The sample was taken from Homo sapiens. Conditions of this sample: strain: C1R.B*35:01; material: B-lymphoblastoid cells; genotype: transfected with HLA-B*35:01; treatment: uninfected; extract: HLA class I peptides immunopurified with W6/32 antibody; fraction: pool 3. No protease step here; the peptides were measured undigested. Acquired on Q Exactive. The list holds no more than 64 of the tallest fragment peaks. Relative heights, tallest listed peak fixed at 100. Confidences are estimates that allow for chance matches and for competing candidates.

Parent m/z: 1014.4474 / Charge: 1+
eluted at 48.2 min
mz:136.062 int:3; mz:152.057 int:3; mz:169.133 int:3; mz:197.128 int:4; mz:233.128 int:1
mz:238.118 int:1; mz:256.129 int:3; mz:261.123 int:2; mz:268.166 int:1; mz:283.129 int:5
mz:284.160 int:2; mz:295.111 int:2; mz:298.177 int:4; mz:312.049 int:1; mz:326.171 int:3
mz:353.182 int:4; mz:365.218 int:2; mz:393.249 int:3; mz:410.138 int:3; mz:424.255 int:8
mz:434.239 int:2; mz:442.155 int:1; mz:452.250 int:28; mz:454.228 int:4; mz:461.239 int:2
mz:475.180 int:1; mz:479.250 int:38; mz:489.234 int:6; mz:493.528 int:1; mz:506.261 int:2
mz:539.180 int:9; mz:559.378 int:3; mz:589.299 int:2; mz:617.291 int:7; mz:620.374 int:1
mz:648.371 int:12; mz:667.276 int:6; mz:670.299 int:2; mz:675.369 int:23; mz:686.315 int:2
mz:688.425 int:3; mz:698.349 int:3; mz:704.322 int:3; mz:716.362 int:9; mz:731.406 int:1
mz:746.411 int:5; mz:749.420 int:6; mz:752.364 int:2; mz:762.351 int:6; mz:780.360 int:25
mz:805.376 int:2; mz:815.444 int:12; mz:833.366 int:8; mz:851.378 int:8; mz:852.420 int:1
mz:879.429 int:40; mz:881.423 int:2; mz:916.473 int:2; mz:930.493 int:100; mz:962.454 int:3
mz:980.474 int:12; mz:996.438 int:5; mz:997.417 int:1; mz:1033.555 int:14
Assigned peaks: 233.128 a_2+, 261.123 b_2+, 461.239 a_4+, 489.234 b_4+, 589.299 a_5+, 617.291 b_5+, 686.315 b_6-H2O+, 704.322 b_6+, 805.376 a_7+, 833.366 b_7+, 851.378 y_7+, 996.438 prec-H2O+, 997.417 prec-NH3+
Match: YPLDQSEY, 90%
Modifications: none
Precursor mass error: +5.8 ppm
Explained intensity: 10%
Bonds covered: 6 of 7
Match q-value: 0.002
Source protein: Translation factor GUF1, mitochondrial (GUF1, Q8N442)
Taxon: Homo sapiens
Order taken from the database: L3-D4